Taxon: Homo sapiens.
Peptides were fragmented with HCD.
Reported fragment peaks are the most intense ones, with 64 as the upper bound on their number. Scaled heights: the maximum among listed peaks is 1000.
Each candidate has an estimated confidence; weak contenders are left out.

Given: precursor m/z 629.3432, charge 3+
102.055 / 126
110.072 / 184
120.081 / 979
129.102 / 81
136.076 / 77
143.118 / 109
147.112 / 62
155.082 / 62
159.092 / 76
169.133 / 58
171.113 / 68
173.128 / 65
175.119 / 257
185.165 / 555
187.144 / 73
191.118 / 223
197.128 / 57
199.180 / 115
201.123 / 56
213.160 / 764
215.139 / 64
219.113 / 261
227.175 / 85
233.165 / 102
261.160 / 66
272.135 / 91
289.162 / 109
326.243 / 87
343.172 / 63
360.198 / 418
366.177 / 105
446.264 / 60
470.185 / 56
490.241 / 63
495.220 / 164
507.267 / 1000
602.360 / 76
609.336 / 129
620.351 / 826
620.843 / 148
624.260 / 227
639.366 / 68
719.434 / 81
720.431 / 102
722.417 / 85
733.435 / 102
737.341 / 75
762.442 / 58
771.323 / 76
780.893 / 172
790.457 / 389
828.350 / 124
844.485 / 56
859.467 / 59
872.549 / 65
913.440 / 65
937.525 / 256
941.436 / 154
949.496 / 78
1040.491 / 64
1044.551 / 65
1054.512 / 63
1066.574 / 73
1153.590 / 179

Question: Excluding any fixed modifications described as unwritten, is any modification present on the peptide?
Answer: Nope.

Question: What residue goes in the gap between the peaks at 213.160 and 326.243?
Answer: The distance between the peaks is 113.083, which fits the residue mass of leucine or isoleucine (L/I), 113.084.

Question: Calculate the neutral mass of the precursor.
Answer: The m/z less the proton mass (1.00728), all multiplied by 3, is 1885.008 Da.

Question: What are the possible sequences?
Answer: VILPGPNEEFGILFANR
Conf.: 0.99

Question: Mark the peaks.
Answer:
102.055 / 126 imm(E)
110.072 / 184 none
120.081 / 979 imm(F)
129.102 / 81 none
136.076 / 77 none
143.118 / 109 internal GI-CO
147.112 / 62 none
155.082 / 62 internal PG
159.092 / 76 none
169.133 / 58 none
171.113 / 68 internal GI
173.128 / 65 none
175.119 / 257 y1
185.165 / 555 a2
187.144 / 73 none
191.118 / 223 internal FA-CO
197.128 / 57 none
199.180 / 115 internal IL-CO
201.123 / 56 none
213.160 / 764 b2
215.139 / 64 none
219.113 / 261 internal FA
227.175 / 85 internal IL
233.165 / 102 internal LF-CO
261.160 / 66 internal LF
272.135 / 91 y2-NH3
289.162 / 109 y2
326.243 / 87 b3
343.172 / 63 y3-NH3
360.198 / 418 y3
366.177 / 105 internal PGPN
446.264 / 60 none
470.185 / 56 internal PNEE
490.241 / 63 y4-NH3
495.220 / 164 internal PGPNE
507.267 / 1000 y4
602.360 / 76 none
609.336 / 129 none
620.351 / 826 y5
620.843 / 148 none
624.260 / 227 internal PGPNEE
639.366 / 68 none
719.434 / 81 none
720.431 / 102 none
722.417 / 85 none
733.435 / 102 y6
737.341 / 75 none
762.442 / 58 none
771.323 / 76 none
780.893 / 172 y14++
790.457 / 389 y7
828.350 / 124 none
844.485 / 56 none
859.467 / 59 none
872.549 / 65 none
913.440 / 65 none
937.525 / 256 y8
941.436 / 154 none
949.496 / 78 b9
1040.491 / 64 none
1044.551 / 65 none
1054.512 / 63 none
1066.574 / 73 y9
1153.590 / 179 b11